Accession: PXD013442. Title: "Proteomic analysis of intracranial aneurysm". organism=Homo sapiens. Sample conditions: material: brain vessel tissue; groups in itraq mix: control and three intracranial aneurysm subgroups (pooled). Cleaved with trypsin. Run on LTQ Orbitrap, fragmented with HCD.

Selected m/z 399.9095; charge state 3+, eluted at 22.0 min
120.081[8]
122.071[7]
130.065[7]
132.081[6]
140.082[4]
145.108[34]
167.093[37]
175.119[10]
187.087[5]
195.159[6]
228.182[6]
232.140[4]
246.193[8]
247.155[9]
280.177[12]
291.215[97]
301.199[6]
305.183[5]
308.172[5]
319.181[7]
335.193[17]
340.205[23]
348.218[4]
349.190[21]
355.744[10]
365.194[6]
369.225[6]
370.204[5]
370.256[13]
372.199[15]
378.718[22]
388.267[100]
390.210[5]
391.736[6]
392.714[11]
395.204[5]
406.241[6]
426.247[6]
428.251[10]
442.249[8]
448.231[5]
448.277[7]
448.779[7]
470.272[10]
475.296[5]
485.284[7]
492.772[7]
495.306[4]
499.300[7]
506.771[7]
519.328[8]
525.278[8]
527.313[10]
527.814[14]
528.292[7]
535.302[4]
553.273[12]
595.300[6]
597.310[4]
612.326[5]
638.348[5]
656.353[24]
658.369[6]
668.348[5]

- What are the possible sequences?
  (itraq4)-SASLH(cam)LPK(itraq4) 90%

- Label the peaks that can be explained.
  y2 = 388.27, y1 = 291.22, intact tag = 145.11, b5^2 = 349.19, b3-18 = 372.20, y2-18 = 370.26, b4-18 = 485.28, y6^2 13C = 448.78, y6^2 = 448.28, SLH(cam) internal = 395.20, b3 = 390.21, b1 = 232.14, y4^2 = 348.22